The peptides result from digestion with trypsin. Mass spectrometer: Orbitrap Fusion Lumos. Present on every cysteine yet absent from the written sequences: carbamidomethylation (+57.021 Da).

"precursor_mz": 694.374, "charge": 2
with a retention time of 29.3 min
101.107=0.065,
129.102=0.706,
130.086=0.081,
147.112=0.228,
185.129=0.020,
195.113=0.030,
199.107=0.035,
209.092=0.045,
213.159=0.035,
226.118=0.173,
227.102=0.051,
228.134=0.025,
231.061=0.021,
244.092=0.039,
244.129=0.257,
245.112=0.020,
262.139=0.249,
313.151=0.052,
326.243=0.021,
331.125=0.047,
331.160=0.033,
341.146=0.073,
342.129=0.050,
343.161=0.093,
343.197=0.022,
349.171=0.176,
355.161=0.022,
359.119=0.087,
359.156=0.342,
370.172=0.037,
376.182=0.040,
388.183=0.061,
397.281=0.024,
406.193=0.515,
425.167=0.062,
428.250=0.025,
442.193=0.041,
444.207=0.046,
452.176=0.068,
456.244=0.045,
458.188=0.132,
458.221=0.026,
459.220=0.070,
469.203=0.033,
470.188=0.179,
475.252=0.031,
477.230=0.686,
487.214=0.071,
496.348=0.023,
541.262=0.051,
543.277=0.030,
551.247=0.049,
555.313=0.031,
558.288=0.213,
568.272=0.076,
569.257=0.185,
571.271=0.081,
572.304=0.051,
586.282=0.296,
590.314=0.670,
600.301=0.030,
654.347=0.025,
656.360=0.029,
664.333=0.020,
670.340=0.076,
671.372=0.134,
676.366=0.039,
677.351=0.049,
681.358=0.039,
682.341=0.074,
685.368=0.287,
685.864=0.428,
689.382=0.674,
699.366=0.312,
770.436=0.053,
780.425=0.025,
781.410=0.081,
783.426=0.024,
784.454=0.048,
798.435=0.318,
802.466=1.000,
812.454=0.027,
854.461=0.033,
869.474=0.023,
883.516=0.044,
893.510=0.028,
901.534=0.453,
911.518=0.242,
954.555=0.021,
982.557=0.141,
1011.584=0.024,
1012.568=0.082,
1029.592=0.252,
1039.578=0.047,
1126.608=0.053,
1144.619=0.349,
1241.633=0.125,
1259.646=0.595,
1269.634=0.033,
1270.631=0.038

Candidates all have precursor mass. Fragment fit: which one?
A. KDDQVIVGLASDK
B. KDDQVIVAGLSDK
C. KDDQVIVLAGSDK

Which one? C, KDDQVIVLAGSDK. Ion matches (b and y): 19 for A, 20 for B and 23 for C.

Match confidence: secure
Fragment annotation: 147.112 is y1 | 262.139 is y2 | 349.171 is y3 | 406.193 is y4 | 477.230 is y5 | 590.314 is y6 | 689.382 is y7 | 802.466 is y8 | 901.534 is y9 | 1029.592 is y10 | 1144.619 is y11 | 1259.646 is y12 | 244.129 is b2 | 359.156 is b3 | 487.214 is b4 | 586.282 is b5 | 699.366 is b6 | 798.435 is b7 | 911.518 is b8 | 982.557 is b9 | 1039.578 is b10 | 1126.608 is b11 | 1241.633 is b12 | 129.102 is y1-H2O | 130.086 is y1-NH3 | 245.112 is y2-NH3 | 388.183 is y4-H2O | 459.220 is y5-H2O | 572.304 is y6-H2O | 671.372 is y7-H2O | 784.454 is y8-H2O | 883.516 is y9-H2O | 1011.584 is y10-H2O | 1012.568 is y10-NH3 | 226.118 is b2-H2O | 227.102 is b2-NH3 | 341.146 is b3-H2O | 342.129 is b3-NH3 | 469.203 is b4-H2O | 470.188 is b4-NH3 | 568.272 is b5-H2O | 569.257 is b5-NH3 | 681.358 is b6-H2O | 682.341 is b6-NH3 | 780.425 is b7-H2O | 781.410 is b7-NH3 | 893.510 is b8-H2O | 101.107 is a1 | 331.160 is a3 | 558.288 is a5 | 770.436 is a7 | 954.555 is a9 | 685.368 is p-H2O(2+) | 685.864 is p-NH3(2+) | 185.129 is LA internal | 213.159 is VI internal | 228.134 is QV internal | 231.061 is DD internal | 244.092 is DQ internal | 326.243 is IVL internal | 331.125 is AGSD internal | 343.161 is DQV internal | 359.119 is DDQ internal | 397.281 is IVLA internal | 456.244 is DQVI internal | 458.188 is DDQV internal